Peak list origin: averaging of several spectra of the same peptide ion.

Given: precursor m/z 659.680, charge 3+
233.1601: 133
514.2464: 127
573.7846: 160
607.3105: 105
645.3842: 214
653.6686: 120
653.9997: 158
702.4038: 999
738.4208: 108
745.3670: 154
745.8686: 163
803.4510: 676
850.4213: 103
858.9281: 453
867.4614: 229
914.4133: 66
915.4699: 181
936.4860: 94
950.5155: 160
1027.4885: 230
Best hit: FLNIHLEC[Carbamidomethyl]FTGGQTLVK
Chance of being right: 99%
Other candidates: nothing close
Mods: carbamidomethylation on C8
Elemental formula: C90H141N23O25S
Intensity explained: 89%
Bonds covered: 9 of 16
Stretches of unproven order: N3-I4, H5-L6, G12-K17
Interpreted peaks:
a2	233.1601
b8++	514.2464
y6	645.3842
precursor-H2O+++	653.6686
precursor-NH3+++	653.9997
y7	702.4038
b6	738.4208
y13++	745.3670
y13++ iso1	745.8686
y8	803.4510
y15++	858.9281
b7	867.4614
y16++	915.4699
y9	950.5155
b8	1027.4885

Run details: The sample was taken from Zea mays. MS/MS fragmentation: CID.